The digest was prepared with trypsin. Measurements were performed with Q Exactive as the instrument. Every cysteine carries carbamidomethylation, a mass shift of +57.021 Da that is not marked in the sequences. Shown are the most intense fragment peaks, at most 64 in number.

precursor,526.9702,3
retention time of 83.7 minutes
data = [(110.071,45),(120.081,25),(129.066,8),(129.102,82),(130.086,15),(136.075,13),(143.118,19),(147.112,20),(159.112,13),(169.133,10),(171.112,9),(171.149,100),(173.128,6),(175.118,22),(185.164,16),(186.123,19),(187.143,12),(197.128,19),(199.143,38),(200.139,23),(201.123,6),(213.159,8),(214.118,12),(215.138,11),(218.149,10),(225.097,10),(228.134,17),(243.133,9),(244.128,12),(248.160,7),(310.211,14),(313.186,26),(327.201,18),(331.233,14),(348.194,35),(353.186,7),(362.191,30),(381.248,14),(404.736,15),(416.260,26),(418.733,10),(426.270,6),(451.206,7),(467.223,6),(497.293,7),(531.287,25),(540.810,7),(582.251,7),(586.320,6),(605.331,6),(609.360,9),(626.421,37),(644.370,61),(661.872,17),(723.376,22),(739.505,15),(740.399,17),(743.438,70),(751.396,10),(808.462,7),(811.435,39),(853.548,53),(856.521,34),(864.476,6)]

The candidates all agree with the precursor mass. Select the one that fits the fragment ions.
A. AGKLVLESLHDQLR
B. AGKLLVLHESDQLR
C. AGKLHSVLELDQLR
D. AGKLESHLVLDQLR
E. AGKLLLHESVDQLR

Option D. How many b and y ions does each candidate match? 6 for A, 6 for B, 7 for C, 15 for D and 6 for E.

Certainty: confident, 99%
Interpreted peaks:
| m/z | ion |
|---|---|
| 110.071 | imm(H) |
| 120.081 | b3-H2O 2+ |
| 129.066 | b2 |
| 175.118 | y1 |
| 353.186 | b7-H2O 2+ |
| 362.191 | b7 2+ |
| 416.260 | y3 |
| 418.733 | b8 2+ |
| 467.223 | int. LESH |
| 497.293 | y8 2+ |
| 531.287 | y4 |
| 540.810 | y9 2+ |
| 586.320 | b6 |
| 605.331 | y10 2+ |
| 644.370 | y5 |
| 661.872 | y11 2+ |
| 723.376 | b7 |
| 743.438 | y6 |
| 856.521 | y7 |